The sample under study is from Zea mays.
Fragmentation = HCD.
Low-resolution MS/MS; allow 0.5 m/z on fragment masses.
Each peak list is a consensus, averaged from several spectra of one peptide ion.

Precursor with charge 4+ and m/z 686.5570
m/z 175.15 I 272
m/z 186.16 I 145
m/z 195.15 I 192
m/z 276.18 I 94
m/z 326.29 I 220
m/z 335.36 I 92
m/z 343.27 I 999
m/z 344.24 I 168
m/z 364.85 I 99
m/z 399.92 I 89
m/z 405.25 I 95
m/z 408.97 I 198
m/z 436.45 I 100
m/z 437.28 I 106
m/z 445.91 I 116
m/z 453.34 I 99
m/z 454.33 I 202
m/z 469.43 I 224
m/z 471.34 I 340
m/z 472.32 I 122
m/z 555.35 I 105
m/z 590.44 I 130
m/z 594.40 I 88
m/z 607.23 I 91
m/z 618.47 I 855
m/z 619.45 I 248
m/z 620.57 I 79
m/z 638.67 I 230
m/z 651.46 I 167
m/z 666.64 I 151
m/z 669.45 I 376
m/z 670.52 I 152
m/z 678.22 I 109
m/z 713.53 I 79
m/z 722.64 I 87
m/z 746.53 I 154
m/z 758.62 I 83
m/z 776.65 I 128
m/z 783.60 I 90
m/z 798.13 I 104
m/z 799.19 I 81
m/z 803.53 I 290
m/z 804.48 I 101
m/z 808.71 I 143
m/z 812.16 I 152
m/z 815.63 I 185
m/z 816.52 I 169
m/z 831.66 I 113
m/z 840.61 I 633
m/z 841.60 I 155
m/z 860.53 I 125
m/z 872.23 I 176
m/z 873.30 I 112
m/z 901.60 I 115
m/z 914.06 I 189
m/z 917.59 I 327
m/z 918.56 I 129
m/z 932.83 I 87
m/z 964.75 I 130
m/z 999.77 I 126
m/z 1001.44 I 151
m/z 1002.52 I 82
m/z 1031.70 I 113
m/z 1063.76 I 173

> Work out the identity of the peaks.
175.15 y1
343.27 y3
471.34 y4
618.47 y5
746.53 y6
803.53 y7
860.53 y8
917.59 y9
722.64 y15++
815.63 y17++
872.23 y18++
964.75 y20++
195.15 b2
454.33 b5
555.35 b6
669.45 b8
408.97 b9++
1001.44 b11
776.65 b17++
812.16 b18++
840.61 b19++
914.06 b20++
999.77 b23++
1063.76 b24++
453.34 y4-H2O
713.53 y15-H2O++
594.40 b7-H2O
831.66 b19-H2O++
335.36 b8++ or b4-H2O
437.28 b10++ or b5-NH3
472.32 y4 iso1
619.45 y5 iso1
670.52 b8 iso1
804.48 y7 iso1
918.56 y9 iso1
1002.52 b11 iso1

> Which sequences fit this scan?
HGTGTTGGM[+15.9949]GQLGEHGGAGM[+15.9949]GGGQFQPAR
Probability correct: 99%

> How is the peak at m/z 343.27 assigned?
The peak at m/z 343.27 comes from y3, that is, the last 3 residues (PAR), charge 1+.

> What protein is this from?
Dehydrin DHN1 (DHN1, P12950), residues 36 to 64.

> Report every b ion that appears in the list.
b2, b5, b6, b8, b9, b11, b17, b18, b19, b20, b23 and b24.

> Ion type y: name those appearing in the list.
y1, y3, y4, y5, y6, y7, y8, y9, y15, y17, y18 and y20.